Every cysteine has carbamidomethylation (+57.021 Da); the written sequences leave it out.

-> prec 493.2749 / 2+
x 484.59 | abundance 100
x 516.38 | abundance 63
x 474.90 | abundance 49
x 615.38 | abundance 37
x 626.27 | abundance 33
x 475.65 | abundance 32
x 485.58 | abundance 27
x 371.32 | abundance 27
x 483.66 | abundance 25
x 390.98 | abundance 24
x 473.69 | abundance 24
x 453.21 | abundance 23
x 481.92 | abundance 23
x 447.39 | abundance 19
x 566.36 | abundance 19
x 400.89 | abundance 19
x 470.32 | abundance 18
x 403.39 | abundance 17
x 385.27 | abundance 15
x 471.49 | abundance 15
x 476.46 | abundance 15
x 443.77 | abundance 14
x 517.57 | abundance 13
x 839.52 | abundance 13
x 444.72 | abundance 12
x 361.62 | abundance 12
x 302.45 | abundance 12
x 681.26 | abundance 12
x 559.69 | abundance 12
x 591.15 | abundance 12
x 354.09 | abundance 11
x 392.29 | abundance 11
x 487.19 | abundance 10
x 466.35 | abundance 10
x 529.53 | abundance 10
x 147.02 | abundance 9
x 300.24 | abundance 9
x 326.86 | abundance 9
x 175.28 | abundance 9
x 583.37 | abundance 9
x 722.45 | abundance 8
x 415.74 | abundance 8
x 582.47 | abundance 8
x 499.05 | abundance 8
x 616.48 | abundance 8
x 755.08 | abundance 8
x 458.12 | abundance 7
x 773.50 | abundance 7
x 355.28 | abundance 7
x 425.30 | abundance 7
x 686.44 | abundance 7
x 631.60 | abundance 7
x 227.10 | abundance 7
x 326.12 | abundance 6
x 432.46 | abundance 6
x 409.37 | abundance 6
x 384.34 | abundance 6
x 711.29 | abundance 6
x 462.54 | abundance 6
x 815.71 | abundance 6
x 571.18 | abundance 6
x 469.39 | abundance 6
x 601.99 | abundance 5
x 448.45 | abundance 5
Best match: GGANAVLQQK
Assignment confidence: near certain
PTMs: none; Molecular formula: C41H72N14O14; Calculated mass: 984.5352 Da; Precursor mass error: +0.0 ppm; Explained intensity: 40%; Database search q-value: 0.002; Observed mass: 984.535 Da; Order not fixed by the main ion series: G1-A3
Ion assignments:
300.24: b4
371.32: b5
385.27: y3-18
400.89: y7^2
403.39: y3
453.21: b6-17
470.32: b6
484.59: precursor-18^2
516.38: y4
517.57: y4 M+1
566.36: b7-17
583.37: b7
615.38: y5
616.48: y5 M+1
686.44: y6
839.52: b9

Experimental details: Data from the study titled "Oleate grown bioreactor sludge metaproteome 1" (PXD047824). Shotgun metaproteomics and 16S rRNA gene sequencing were used to identify pathways and key microorganisms in anaerobic conversion of long-chain fatty acids by bioreactor sludge communities. Communities degrading saturated (stearate) and unsaturated (oleate) fatty acids were compared; this dataset holds gel fractions of the oleate-grown sludge. Experimental condition: organism: bioreactor sludge microbial community; material: anaerobic bioreactor sludge; treatment: oleate (C18:1); medium: oleate; extract: SDS-PAGE gel fraction, trypsin digest; method: nanoLC-MS/MS, LTQ-Orbitrap. Digestion: trypsin. Dissociation method: CID. Low-resolution MS/MS; allow 0.5 m/z on fragment masses.